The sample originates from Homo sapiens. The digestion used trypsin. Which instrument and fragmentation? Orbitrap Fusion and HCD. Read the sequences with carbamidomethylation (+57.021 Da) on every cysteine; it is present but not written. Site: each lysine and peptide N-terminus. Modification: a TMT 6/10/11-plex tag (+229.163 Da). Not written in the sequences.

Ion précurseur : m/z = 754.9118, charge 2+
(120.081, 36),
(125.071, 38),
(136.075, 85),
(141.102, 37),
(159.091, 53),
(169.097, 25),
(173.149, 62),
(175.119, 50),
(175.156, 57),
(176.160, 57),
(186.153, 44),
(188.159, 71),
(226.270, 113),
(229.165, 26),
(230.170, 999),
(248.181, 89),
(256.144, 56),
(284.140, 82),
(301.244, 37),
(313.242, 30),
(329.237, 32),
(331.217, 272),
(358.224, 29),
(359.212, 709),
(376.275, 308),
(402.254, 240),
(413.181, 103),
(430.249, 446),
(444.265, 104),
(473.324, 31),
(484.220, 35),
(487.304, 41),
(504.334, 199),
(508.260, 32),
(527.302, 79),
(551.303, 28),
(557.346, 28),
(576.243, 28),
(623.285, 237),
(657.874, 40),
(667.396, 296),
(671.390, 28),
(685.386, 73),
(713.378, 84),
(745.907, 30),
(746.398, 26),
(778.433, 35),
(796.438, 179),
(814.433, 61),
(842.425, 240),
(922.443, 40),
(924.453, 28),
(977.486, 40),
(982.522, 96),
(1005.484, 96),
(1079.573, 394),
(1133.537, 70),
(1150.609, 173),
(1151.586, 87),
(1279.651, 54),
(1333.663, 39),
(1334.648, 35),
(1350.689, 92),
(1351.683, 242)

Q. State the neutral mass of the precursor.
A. The m/z less the proton mass (1.00728), all multiplied by 2, is 1507.809 Da.

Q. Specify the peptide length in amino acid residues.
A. It has 8 residues.

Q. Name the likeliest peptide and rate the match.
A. EAPWEYQK (99%)

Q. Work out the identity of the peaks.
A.
imm Y	136.075
internal AP-CO	141.102
imm W	159.091
internal AP	169.097
tag ion	230.170
internal PW-CO	256.144
internal PW	284.140
a1	331.217
b1	359.212
y1	376.275
a2	402.254
internal PWE	413.181
b2	430.249
internal APWE	484.220
y2-NH3	487.304
y2	504.334
b3	527.302
internal PWEY	576.243
y3	667.396
a4	685.386
b4	713.378
parent-H2O 2+	745.907
parent-NH3 2+	746.398
y4-H2O	778.433
y4	796.438
a5	814.433
b5	842.425
a6	977.486
y5	982.522
b6	1005.484
y6	1079.573
b7	1133.537
y7	1150.609

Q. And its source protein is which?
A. ATP-binding cassette sub-family C member 4 (ABCC4, O15439), residues 1022 to 1029.

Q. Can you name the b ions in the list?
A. b1, b2, b3, b4, b5, b6 and b7.

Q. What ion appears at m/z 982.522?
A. The annotation at m/z 982.522 is y5, which stands for the last 5 residues (WEYQK), charge 1+.